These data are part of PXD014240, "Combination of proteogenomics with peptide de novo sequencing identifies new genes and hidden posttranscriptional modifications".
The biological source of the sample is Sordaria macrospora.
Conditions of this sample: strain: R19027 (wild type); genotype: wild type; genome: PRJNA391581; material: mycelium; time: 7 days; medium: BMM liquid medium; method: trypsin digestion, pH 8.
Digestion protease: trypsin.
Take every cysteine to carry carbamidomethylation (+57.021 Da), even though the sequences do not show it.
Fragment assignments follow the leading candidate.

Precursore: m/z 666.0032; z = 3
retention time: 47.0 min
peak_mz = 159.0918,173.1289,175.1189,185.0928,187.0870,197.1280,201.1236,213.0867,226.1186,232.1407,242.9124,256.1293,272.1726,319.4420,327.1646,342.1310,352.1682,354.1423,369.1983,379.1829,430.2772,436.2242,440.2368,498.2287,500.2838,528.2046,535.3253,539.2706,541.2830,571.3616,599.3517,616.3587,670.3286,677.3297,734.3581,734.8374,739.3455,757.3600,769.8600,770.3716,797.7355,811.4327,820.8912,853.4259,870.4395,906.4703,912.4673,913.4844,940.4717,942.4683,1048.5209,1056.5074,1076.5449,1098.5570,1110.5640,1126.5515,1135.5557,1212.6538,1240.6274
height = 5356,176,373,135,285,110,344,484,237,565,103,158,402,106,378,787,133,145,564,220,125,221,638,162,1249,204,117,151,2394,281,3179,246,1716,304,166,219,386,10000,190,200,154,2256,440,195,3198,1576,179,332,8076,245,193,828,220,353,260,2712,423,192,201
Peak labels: [(159.0918, "imm. W"), (173.1289, "internal LS-CO"), (175.1189, "y1"), (185.0928, "internal PD-CO"), (197.1280, "internal VP"), (201.1236, "internal LS"), (213.0867, "internal PD"), (232.1407, "y2"), (342.1310, "internal PDE"), (352.1682, "y3-NH3"), (369.1983, "y3"), (379.1829, "y7^2"), (440.2368, "y4"), (500.2838, "b4"), (541.2830, "y5"), (599.3517, "b5"), (670.3286, "y6"), (739.3455, "y7-H2O"), (757.3600, "y7"), (770.3716, "b13-NH3^2"), (811.4327, "b7"), (853.4259, "y8-NH3"), (870.4395, "y8"), (940.4717, "b8"), (1098.5570, "a9"), (1126.5515, "b9")]
Ranking:
* RTLEVPDEWLSETAHGR, 0.99
Modifications: none
Formula: C86H134N26O29
Theoretical neutral mass: 1994.9810 Da
Intensity explained: 83%
Backbone bonds with an ion: 12 of 16
Protein match: Glycoside hydrolase family 2 protein (SMACR_00262, A0A8S9A1G0)
Residues: 170-186
Measured neutral mass: 1994.988 Da